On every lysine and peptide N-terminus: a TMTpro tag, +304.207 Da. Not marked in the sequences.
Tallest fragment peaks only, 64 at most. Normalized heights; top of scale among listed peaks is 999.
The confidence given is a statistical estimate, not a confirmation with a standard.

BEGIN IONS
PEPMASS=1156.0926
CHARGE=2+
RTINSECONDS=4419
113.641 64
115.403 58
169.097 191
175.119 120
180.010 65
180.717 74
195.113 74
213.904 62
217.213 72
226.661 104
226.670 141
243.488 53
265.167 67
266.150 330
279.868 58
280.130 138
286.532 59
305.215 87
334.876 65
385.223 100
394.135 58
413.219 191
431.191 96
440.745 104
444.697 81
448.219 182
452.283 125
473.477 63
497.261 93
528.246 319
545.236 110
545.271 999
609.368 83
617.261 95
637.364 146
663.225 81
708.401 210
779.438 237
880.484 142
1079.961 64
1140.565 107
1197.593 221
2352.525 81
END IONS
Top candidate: FGQAATMEGIGAIGGTPPAFN
Chance of being right: 0.99
Elemental formula: C97[13C]7H160N24[15N]2O31S
Monoisotopic mass: 2310.1639 Da
Error: +2.9 ppm
Intensity explained: 66%
Cleavages seen: 10 of 20
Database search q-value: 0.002
Organism: Homo sapiens
Assignments: 169.097 (int(PA)), 195.113 (int(PP)), 266.150 (int(PPA)), 280.130 (y2), 305.215 (intact tag), 413.219 (int(PPAF)), 431.191 (y4-17), 448.219 (y4), 452.283 (b1), 528.246 (y5-17), 545.271 (y5), 609.368 (a3), 637.364 (b3), 708.401 (b4), 779.438 (b5), 880.484 (b6), 1140.565 (b8), 1197.593 (b9)

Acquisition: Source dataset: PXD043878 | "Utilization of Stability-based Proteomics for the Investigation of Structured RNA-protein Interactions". Species sampled: Homo sapiens. Recorded for this sample: strain: LNCaP; material: nuclear lysate. The enzyme used for digestion was trypsin. Acquisition: HCD on Orbitrap Exploris 480.